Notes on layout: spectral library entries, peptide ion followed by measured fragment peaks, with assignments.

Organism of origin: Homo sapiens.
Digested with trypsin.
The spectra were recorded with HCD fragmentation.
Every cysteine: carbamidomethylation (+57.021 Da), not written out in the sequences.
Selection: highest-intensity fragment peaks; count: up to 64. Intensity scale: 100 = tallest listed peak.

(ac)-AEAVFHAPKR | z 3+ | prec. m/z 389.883
110.072 23 immonium H
114.056 18 b1
119.050 4
120.082 40 immonium F
129.103 9
136.076 33
143.119 5
147.113 3
155.082 8
165.055 8
173.093 5 internal EA-CO
175.120 13 y1
176.622 4
181.134 6
182.082 9
186.125 3
201.088 8 internal EA
209.104 7 internal HA
219.151 3
223.065 4
238.157 5
243.099 9 b2
256.004 9
257.141 3 internal FH-CO
274.015 15
283.177 5
284.011 100
285.136 10 internal FH
285.506 4 y7³⁺
299.063 3
300.157 4 internal EAV
301.131 15
304.686 35 y5²⁺
313.026 55
335.210 4
344.003 3
346.196 18
355.072 3
356.173 4 internal FHA
363.204 6
372.169 8
378.221 33 y6²⁺
380.232 8
384.206 3 precursor-NH3³⁺
400.219 3
400.268 24 y3
414.215 14
427.755 17 y7²⁺
449.735 4
455.243 4 internal AVFH
459.201 3
463.274 24 y8²⁺
471.306 37 y4
472.297 14
473.295 3
477.212 3
493.250 4
518.790 16 y9-H2O²⁺
527.796 16 y9²⁺
566.275 3
608.365 27 y5
640.276 4
690.364 12
755.436 16 y6
Match confidence: 99%